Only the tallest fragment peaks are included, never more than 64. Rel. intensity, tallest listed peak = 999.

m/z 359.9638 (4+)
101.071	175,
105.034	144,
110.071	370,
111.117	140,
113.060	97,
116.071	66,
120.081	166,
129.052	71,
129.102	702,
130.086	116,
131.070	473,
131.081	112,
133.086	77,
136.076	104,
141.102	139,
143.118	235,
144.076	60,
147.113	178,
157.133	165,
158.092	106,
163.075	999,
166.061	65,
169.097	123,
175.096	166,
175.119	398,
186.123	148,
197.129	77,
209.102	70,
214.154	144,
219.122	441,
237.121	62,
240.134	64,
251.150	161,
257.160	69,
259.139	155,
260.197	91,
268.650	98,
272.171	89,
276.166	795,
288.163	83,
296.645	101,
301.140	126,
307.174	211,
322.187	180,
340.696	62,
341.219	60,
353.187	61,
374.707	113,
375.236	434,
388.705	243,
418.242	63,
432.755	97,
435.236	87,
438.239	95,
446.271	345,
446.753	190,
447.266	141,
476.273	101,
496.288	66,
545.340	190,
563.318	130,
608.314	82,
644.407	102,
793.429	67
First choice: [+57.0215]-ALHASGAKVVAVTR (50%); else ALHASGAK[+57.0215]VVAVTR (30%)
Same sequence; the site is what is uncertain.
Peak annotations, taking the likeliest candidate:
276.166 y2
375.236 y3
175.119 y1
110.071 immonium H
446.271 y4
388.705 b8-NH3^2
545.340 y5
446.753 b9^2
322.187 internal LHA
101.071 a1
259.139 y2-NH3
214.154 a2
158.092 y1-NH3
644.407 y6
438.239 b9-NH3^2
257.160 internal GAK
793.429 b8
496.288 b10^2

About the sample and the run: Cleavage enzyme: trypsin. Fragment ions were generated by HCD.